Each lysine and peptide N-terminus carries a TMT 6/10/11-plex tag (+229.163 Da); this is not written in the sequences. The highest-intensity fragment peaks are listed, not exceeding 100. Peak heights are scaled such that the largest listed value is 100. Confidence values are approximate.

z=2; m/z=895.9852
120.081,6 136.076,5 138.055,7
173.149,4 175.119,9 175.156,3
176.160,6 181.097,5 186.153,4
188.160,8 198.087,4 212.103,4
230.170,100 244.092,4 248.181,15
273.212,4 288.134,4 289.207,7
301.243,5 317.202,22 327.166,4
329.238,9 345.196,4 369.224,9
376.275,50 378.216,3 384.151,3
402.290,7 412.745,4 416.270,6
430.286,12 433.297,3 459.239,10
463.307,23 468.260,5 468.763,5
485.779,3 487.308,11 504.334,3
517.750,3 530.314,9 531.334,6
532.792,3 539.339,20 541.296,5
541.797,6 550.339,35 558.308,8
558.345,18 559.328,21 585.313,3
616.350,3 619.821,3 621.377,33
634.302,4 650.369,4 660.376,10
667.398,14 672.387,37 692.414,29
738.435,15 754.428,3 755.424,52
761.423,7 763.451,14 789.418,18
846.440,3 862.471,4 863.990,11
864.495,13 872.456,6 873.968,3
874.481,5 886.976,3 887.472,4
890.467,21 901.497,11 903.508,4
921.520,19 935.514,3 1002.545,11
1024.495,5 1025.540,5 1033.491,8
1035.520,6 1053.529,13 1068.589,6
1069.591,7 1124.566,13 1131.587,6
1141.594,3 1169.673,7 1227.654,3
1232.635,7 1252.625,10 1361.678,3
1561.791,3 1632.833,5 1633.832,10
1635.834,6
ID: SLETETYAQYK
Confidence in the match: 99%
Modifications: only the fixed ones; Calculated mass: 1789.9504 Da; Error: +3.1 ppm; Share of listed intensity explained: 43%; Bond coverage: 10 of 10; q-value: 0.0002
Peak labels: 136.076 is immonium Y, 230.170 is whole tag, 289.207 is a1, 317.202 is b1, 376.275 is y1, 402.290 is a2, 430.286 is b2, 531.334 is a3, 539.339 is y2, 559.328 is b3, 650.369 is y3-17, 660.376 is b4, 667.398 is y3, 738.435 is y4, 761.423 is a5, 789.418 is b5, 862.471 is a6, 872.456 is b6-18, 886.976 is p-18^2, 887.472 is p-17^2, 890.467 is b6, 901.497 is y5, 1002.545 is y6, 1025.540 is a7, 1035.520 is b7-18, 1053.529 is b7, 1124.566 is b8, 1131.587 is y7, 1232.635 is y8, 1252.625 is b9, 1361.678 is y9

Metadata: Derived from Drosophila melanogaster. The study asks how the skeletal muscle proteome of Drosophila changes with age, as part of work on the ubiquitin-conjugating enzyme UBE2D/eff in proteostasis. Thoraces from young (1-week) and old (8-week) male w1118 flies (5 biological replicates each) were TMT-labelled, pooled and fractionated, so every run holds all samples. Experimental condition: run type: fraction series; strain: w1118; material: thorax (skeletal muscle), male; mixed conditions: age 1 week and 8 weeks; fraction: 13. Proteolysis: trypsin. Acquisition: HCD on Orbitrap Fusion.